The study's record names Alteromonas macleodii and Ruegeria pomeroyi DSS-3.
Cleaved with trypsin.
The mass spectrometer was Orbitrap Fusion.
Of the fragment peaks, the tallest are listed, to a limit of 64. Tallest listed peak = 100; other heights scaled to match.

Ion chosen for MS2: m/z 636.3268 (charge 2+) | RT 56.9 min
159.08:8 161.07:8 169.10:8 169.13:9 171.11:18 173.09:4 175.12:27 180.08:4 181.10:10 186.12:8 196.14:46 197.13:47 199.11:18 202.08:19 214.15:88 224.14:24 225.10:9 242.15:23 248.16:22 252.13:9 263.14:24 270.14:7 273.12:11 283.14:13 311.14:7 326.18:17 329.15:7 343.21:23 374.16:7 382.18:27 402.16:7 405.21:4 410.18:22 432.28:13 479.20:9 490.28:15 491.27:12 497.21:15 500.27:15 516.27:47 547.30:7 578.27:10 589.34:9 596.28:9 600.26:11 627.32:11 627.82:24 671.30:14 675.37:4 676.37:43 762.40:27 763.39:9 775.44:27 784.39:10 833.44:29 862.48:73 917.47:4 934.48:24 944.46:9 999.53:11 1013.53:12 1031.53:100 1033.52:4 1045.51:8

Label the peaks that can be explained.
862.48 y8, 676.37 y6, 175.12 y1, 775.44 y7, 382.18 a5, 343.21 y3, 410.18 b5, 202.08 b3, 326.18 y3-NH3, 500.27 y9++, 490.28 y4, 497.21 b6, 627.32 p-H2O++, 999.53 y9, 273.12 b4, 578.27 b7-H2O, 589.34 y5, 596.28 b7, 479.20 b6-H2O

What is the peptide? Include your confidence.
SGGAHSVSVFPAR 99%
Another precursor seems to contribute: QLPTASQDAITK (2+, m/z 636.84): 242.15 b2, 248.16 y2, 432.28 y4, 547.30 y5, 675.37 y6, 762.40 y7, 833.44 y8, 934.48 y9, 1031.53 y10